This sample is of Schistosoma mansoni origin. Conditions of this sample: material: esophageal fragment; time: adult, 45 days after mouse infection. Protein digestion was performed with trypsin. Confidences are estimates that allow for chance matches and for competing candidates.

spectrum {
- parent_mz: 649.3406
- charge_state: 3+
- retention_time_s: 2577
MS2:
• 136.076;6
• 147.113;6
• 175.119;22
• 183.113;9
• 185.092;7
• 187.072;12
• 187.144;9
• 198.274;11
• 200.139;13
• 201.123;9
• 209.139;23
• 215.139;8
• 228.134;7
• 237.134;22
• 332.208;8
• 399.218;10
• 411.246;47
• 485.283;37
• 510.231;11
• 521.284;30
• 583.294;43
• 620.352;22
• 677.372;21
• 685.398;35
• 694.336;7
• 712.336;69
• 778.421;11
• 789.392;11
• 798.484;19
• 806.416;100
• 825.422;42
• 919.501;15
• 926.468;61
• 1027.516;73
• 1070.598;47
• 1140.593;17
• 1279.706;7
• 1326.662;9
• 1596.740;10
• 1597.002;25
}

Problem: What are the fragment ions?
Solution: {"175.119": "y1", "187.072": "int GE", "187.144": "int IT-CO", "209.139": "a2", "215.139": "int IT", "237.134": "b2", "332.208": "b3-H2O", "411.246": "y3", "521.284": "b5", "583.294": "y5", "620.352": "b6", "677.372": "b7", "712.336": "y6", "778.421": "a8", "789.392": "b8-NH3", "806.416": "b8", "825.422": "y7", "919.501": "b9", "926.468": "y8", "1027.516": "y9", "1140.593": "y10", "1326.662": "y12"}

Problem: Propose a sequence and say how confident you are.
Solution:
- HVIGNVGEITTIEGDHVR (confidence 99%)
Probably co-isolated: QVGSQLSIPGGVR/2 at m/z 649.37, with b2 228.134, y5 485.283, y7 685.398, y8 798.484, y11 1070.598